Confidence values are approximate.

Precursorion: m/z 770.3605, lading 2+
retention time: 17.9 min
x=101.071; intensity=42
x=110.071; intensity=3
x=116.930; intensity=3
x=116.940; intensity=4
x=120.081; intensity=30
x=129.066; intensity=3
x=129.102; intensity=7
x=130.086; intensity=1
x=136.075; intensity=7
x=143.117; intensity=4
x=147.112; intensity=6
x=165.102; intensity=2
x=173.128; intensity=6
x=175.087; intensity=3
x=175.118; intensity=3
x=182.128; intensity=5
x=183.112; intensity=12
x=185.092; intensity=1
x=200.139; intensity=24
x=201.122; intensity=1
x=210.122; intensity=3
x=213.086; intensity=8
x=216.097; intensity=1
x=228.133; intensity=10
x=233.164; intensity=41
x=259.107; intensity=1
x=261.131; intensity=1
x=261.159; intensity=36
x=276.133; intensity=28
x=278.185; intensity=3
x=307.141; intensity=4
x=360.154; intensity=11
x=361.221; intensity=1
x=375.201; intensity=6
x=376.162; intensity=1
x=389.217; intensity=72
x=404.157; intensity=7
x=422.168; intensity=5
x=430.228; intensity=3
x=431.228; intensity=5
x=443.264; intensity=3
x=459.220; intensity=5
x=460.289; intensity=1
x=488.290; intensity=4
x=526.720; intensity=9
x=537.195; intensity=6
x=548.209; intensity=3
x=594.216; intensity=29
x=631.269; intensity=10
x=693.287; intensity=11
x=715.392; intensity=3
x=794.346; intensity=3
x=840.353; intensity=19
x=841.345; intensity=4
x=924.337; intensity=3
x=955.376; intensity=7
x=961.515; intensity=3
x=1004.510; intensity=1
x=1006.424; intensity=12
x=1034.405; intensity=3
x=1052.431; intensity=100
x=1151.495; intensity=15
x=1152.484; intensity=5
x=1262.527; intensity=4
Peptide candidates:
#1 IFQVPDFVGDS[+27.9949]C[+57.0215]K (90%)
Modifications: formylation on S11 and carbamidomethylation on C12; Formula: C69H102N16O22S; Monoisotopic mass: 1538.7075 Da; Cleavages seen: 11 of 12; Source protein: Major vault protein alpha (mvpA, P34118); Organism: Dictyostelium discoideum
Marked peaks: 101.071 = immonium Q, 120.081 = immonium F, 129.102 = y(1)-H2O, 130.086 = y(1)-NH3, 147.112 = y(1), 185.092 = int(PD-CO), 200.139 = int(QV-CO), 213.086 = int(PD), 228.133 = int(QV), 233.164 = a(2), 261.159 = b(2), 276.133 = int(FQ), 307.141 = y(2), 360.154 = int(PDF), 361.221 = a(3), 375.201 = int(FQV), 389.217 = b(3), 404.157 = y(3)-H2O, 422.168 = y(3), 459.220 = int(VPDF), 460.289 = a(4), 488.290 = b(4), 526.720 = y(9)^2, 537.195 = y(4), 594.216 = y(5), 631.269 = int(PDFVGD), 693.287 = y(6), 840.353 = y(7), 955.376 = y(8), 1052.431 = y(9), 1151.495 = y(10), 1262.527 = y(11)-NH3

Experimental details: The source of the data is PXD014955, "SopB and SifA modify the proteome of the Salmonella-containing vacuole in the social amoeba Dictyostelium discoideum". Species in the dataset: Dictyostelium discoideum and Salmonella enterica subsp. enterica serovar Typhimurium str. 14028S. Experimental condition: fraction: gel slice 3. Cleaved with trypsin. Fragmentation was carried out by HCD, with Q Exactive as the instrument.